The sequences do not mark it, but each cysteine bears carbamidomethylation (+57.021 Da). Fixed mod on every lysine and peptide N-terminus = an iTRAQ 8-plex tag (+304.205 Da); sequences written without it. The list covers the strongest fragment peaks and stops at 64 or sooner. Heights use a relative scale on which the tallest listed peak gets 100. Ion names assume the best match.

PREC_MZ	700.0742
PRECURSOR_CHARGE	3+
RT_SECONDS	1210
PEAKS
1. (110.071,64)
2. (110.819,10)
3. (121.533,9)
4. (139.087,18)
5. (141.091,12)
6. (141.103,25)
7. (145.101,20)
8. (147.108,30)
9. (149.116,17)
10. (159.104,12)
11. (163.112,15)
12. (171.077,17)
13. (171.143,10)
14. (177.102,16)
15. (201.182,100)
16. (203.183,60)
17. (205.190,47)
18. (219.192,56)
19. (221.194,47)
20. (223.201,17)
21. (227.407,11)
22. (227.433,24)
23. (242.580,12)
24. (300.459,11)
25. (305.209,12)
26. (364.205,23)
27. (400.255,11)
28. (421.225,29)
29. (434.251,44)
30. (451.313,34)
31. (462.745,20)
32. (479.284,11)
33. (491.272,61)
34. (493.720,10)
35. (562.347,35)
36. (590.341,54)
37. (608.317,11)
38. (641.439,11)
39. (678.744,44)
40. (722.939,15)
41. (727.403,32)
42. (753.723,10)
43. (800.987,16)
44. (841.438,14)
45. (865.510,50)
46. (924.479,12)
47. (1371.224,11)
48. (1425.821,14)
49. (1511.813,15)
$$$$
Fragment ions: 451.313 (y1 +K), 434.251 (b1 +E), 491.272 (b2 +G), 590.341 (b3 +V), 727.403 (b4 +H), 364.205 (b4²⁺), 841.438 (b6 +GG), 421.225 (b6²⁺), 608.317 (b9²⁺ +M(ox)IN), 924.479 (b7-CH4SO), 562.347 (a3), 678.744 (parent-CH4SO³⁺), 110.071 (Imm-H), 305.209 (whole tag)
Possible peptides:
- EGVHGGM(ox)INKK (0.99)
Modified residues: oxidation on M7
Molecular formula: C70[13C]21H156N25[15N]3O25S
Calculated monoisotopic mass: 2097.2133 Da
Cleavages seen: 7 of 10
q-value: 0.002
Precursor neutral mass: 2097.201 Da

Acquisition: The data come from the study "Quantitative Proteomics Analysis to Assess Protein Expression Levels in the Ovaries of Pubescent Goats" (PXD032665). Species: Capra hircus. The sample: strain: Anhui white goat; material: ovary; itraq mix: prepubertal and pubertal ovaries. The digesting enzyme was trypsin. Instrument = Q Exactive HF.